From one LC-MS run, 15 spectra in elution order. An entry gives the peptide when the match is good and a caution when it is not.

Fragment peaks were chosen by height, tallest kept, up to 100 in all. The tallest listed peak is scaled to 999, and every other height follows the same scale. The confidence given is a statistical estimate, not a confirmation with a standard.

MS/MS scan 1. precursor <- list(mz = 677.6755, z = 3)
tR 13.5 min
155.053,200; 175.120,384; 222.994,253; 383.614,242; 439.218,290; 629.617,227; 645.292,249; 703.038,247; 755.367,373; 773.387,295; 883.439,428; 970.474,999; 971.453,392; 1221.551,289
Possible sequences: {"KKDNPQVNHSQLNESHR": "90%"}
Mods: none | Elemental formula: C83H135N31O29 | Calculated mass: 2030.0042 Da | Organism: Streptococcus pneumoniae
Assigned peaks:
y1 +R: 175.120
y6: 755.367
y7 +Q: 883.439
y8 +S: 970.474
y10 +NH: 1221.551
y13^2 +PQV: 773.387

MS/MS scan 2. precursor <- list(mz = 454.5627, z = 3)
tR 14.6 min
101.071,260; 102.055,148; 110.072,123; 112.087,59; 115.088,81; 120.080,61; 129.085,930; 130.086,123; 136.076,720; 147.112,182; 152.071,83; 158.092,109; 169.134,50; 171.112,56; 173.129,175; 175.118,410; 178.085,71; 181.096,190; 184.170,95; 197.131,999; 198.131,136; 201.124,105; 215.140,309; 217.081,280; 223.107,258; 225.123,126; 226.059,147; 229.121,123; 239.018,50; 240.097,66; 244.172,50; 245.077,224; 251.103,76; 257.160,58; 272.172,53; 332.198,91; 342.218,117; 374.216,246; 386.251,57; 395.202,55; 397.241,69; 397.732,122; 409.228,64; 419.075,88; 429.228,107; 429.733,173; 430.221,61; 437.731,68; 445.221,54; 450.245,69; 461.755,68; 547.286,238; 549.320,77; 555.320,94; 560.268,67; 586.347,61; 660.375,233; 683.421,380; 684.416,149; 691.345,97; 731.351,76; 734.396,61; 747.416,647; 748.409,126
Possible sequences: {"EIDEQPTVM(ox)RK": "99%"}
Mods: oxidation on M9 | Elemental formula: C56H96N16O21S | Calculated mass: 1360.6657 Da | Organism: Streptococcus pneumoniae
Assigned peaks:
y1 +K: 147.112
y3 +M(ox)R: 450.245
y4 +V: 549.320
y6 +PT: 747.416
y6^2: 374.216
y9^2 +DEQ: 560.268
y1-NH3: 130.086
y3-CH4SO: 386.251
y6-CH4SO: 683.421
y7-H2O^2: 429.228
y7-NH3^2: 429.733
b2-H2O: 225.123
a1: 102.055
a2: 215.140
imm. Q: 101.071
imm. R-NH3: 112.087

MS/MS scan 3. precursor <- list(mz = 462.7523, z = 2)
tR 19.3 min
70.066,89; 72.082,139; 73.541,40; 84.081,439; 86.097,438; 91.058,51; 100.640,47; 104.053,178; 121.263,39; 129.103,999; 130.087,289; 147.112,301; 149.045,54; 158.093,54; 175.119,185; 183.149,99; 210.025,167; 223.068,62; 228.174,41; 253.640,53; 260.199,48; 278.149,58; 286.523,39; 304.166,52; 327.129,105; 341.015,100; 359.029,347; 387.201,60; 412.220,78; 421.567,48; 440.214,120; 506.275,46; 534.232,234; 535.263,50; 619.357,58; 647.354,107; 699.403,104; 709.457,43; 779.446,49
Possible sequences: {"KVGYQAMK": "65%"}
Assigned peaks:
y1 +K: 147.112
y2 +M: 278.149
b2 +KV: 228.174
b6: 647.354
y1-H2O: 129.103
y1-NH3: 130.087
a6: 619.357
imm. V: 72.082
imm. K-NH3: 84.081
imm. M: 104.053

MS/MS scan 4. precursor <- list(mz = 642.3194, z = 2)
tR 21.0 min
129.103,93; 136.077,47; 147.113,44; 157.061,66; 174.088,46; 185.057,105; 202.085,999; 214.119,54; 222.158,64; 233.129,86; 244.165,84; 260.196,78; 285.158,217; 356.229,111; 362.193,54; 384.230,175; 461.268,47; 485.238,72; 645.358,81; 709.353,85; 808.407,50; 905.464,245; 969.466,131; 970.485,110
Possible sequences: {"SNIPYTM(ox)VGGTK": "90%"}
Mods: oxidation on M7 | Elemental formula: C55H90N14O19S | Calculated mass: 1282.6227 Da | Organism: Streptococcus pneumoniae
Assigned peaks:
y1 +K: 147.113
y5: 461.268
y7 +TM(ox): 709.353
y9 +PY: 969.466
y9^2: 485.238
b2 +SN: 202.085
y1-H2O: 129.103
y7-CH4SO: 645.358
y9-CH4SO: 905.464
b2-NH3: 185.057
a2: 174.088
int. VGG: 214.119
imm. Y: 136.077

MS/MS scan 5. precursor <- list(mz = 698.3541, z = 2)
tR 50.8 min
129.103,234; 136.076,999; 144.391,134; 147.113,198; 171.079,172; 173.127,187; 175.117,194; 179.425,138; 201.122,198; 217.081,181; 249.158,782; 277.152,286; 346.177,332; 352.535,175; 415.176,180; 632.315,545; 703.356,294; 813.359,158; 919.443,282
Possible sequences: {"YLSLSEAPTDTAK": "90%"}
Mods: none | Elemental formula: C61H98N14O23 | Calculated mass: 1394.6929 Da | Organism: Streptococcus pneumoniae
Assigned peaks:
y1 +K: 147.113
y6: 632.315
y7 +A: 703.356
y9 +SE: 919.443
b2 +YL: 277.152
y1-H2O: 129.103
y2-NH3: 201.122
b3-H2O: 346.177
a2: 249.158
int. SE: 217.081
int. PTDT: 415.176
imm. Y: 136.076

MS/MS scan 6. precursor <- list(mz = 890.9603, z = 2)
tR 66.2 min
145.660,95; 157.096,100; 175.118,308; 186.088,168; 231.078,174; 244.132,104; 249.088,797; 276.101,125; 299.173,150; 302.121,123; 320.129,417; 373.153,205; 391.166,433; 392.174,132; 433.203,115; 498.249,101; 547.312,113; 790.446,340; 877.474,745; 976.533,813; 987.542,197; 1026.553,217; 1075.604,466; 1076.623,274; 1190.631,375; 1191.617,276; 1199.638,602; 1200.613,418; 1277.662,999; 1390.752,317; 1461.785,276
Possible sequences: {"M(ox)TAALSDVVSGSVTTAVR": "99%"}
Mods: oxidation on M1 | Elemental formula: C73H129N21O28S | Calculated mass: 1779.9037 Da | Organism: Streptococcus pneumoniae
Assigned peaks:
y1 +R: 175.118
y5: 547.312
y8 +GSV: 790.446
y9 +S: 877.474
y10 +V: 976.533
y11 +V: 1075.604
y12 +D: 1190.631
y13 +S: 1277.662
y14 +L: 1390.752
y15 +A: 1461.785
b2 +M(ox)T: 249.088
b3 +A: 320.129
b4 +A: 391.166
b2-H2O: 231.078
b3-H2O: 302.121
b4-H2O: 373.153

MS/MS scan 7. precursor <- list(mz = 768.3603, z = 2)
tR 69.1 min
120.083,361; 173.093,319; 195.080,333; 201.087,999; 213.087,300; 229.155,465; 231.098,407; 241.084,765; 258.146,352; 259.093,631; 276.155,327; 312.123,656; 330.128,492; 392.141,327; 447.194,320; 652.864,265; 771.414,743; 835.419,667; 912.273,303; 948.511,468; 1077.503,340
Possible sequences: {"EEAEELGM(ox)ELLEK": "90%"}
Mods: oxidation on M8 | Elemental formula: C64H106N14O27S | Calculated mass: 1534.7073 Da | Organism: Streptococcus pneumoniae
Assigned peaks:
y2 +EK: 276.155
y7: 835.419
y8 +L: 948.511
b2 +EE: 259.093
b3 +A: 330.128
y2-H2O: 258.146
b2-H2O: 241.084
b3-H2O: 312.123
a2: 231.098
int. EA-CO: 173.093
int. EA: 201.087
int. ELGM(ox): 447.194

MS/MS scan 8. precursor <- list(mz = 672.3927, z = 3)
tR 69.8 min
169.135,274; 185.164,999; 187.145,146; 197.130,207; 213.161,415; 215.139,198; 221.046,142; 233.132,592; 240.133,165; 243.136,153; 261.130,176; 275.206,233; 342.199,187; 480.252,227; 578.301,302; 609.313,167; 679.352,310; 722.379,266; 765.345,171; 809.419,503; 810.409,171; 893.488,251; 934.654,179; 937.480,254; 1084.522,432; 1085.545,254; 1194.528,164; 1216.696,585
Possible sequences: {"LVELSEKPILTLTSTDKK": "90%"}
Mods: none | Elemental formula: C90H159N21O30 | Calculated mass: 2014.1562 Da | Organism: Streptococcus pneumoniae
Assigned peaks:
y2 +KK: 275.206
y5 +STD: 578.301
y6 +T: 679.352
y8 +TL: 893.488
y11 +PIL: 1216.696
b2 +LV: 213.161
b3 +E: 342.199
a2: 185.164

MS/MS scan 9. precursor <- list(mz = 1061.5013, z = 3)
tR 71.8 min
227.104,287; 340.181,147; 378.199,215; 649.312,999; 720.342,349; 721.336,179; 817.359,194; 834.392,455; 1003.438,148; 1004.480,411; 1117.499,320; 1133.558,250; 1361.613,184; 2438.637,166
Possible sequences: {"DKNTTSLDQNPELFAFNNEGINAPSSSGSK": "60%"}
Assigned peaks:
y4: 378.199
y7 +PSS: 649.312
y8 +A: 720.342
y9 +N: 834.392
y12 +EGI: 1133.558
y14 +NN: 1361.613
b10: 1117.499
y9-NH3: 817.359
b2-NH3: 227.104

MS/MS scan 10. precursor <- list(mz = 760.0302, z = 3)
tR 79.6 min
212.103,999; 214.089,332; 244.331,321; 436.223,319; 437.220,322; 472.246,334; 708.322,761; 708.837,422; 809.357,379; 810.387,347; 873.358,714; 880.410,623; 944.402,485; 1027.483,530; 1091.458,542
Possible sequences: {"ISFM(ox)GIPTPNIFAGGENM(ox)HGR": "60%"}
Assigned peaks:
y8: 873.358
y9 +A: 944.402
y10 +F: 1091.458
y13^2 +PNI: 708.322

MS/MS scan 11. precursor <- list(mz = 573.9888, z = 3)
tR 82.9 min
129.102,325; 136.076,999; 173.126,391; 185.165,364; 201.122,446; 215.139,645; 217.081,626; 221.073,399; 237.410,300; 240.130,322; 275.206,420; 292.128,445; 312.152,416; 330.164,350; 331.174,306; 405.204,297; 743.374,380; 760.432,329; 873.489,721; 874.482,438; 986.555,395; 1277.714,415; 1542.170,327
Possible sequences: {"LSEIAGYLLQDIEKK": "90%"}
Mods: none | Elemental formula: C78H130N18O25 | Calculated mass: 1718.9455 Da | Organism: Streptococcus pneumoniae
Assigned peaks:
y2 +KK: 275.206
y6: 760.432
y7 +L: 873.489
y11: 1277.714
b2 +LS: 201.122
b3 +E: 330.164
y1-H2O: 129.102
b3-H2O: 312.152
a2: 173.126
int. SE: 217.081
int. AGY: 292.128
imm. Y: 136.076

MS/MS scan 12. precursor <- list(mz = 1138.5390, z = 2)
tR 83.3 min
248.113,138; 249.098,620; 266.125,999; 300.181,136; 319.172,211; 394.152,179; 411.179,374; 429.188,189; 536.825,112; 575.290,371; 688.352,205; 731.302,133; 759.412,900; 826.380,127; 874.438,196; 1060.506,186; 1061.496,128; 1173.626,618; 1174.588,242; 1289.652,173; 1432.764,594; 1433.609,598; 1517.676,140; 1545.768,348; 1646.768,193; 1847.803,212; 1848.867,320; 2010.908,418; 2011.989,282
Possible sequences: {"HQYSNTIGSDLWDALGQASGR": "90%"}
Mods: none | Elemental formula: C97H146N30O34 | Calculated mass: 2275.0618 Da | Organism: Streptococcus pneumoniae
Assigned peaks:
y3 +SGR: 319.172
y6 +GQA: 575.290
y8 +AL: 759.412
y9 +D: 874.438
y10 +W: 1060.506
y15: 1545.768
b2 +HQ: 266.125
b3 +Y: 429.188
b6 +SNT: 731.302
b13: 1517.676
y20-NH3^2: 1061.496
b2-H2O: 248.113
b2-NH3: 249.098
b3-H2O: 411.179
b7-H2O: 826.380

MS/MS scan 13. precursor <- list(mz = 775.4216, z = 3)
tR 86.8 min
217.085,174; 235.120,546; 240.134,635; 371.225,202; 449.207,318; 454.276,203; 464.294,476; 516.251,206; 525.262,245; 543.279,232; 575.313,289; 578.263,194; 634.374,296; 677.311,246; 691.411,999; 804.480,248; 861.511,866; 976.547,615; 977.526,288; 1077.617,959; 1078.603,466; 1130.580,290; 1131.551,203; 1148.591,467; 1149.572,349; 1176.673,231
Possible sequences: {"EKLTPHVDEVVTDGLGGIFGIK": "90%"}
Mods: none | Elemental formula: C105H170N26O33 | Calculated mass: 2323.2424 Da | Organism: Streptococcus pneumoniae
Assigned peaks:
y4: 464.294
y7 +GGI: 691.411
y9 +GL: 861.511
y10 +D: 976.547
y12 +VT: 1176.673
y19^2: 977.526
b3 +EKL: 371.225
b9^2: 525.262
b10 +V: 1148.591
b2-H2O: 240.134
b10-H2O: 1130.580
b10-NH3: 1131.551
int. PH: 235.120

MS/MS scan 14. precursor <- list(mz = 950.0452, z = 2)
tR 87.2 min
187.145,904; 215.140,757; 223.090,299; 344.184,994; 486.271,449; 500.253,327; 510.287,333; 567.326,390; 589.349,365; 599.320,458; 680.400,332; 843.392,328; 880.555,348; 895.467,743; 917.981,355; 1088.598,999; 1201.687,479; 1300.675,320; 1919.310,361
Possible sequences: {"TLEIAAVLGTNNITEIVK": "90%"}
Mods: none | Elemental formula: C84H147N21O28 | Calculated mass: 1898.0724 Da | Organism: Streptococcus pneumoniae
Assigned peaks:
y10: 1088.598
y11 +L: 1201.687
b2 +TL: 215.140
b3 +E: 344.184
b5-H2O: 510.287
b7-H2O: 680.400
a2: 187.145

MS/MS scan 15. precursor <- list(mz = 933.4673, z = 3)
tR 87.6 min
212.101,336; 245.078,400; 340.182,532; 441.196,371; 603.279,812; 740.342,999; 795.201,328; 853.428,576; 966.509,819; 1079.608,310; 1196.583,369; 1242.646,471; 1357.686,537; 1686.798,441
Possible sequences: {"QTIDESPIEVTDLDYLLLHQANDR": "90%"}
Mods: none | Elemental formula: C121H192N32O44 | Calculated mass: 2797.3770 Da | Organism: Streptococcus pneumoniae
Assigned peaks:
y5: 603.279
y6 +H: 740.342
y7 +L: 853.428
y8 +L: 966.509
y9 +L: 1079.608
y10 +Y: 1242.646
y11 +D: 1357.686
b2-H2O: 212.101
b4-NH3: 441.196
b11-NH3: 1196.583
int. DE: 245.078

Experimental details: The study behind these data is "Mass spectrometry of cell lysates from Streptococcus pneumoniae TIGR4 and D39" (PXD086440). The study covers Streptococcus pneumoniae TIGR4 and Streptococcus pneumoniae D39. For digestion, trypsin was used. Acquired on Q Exactive HF.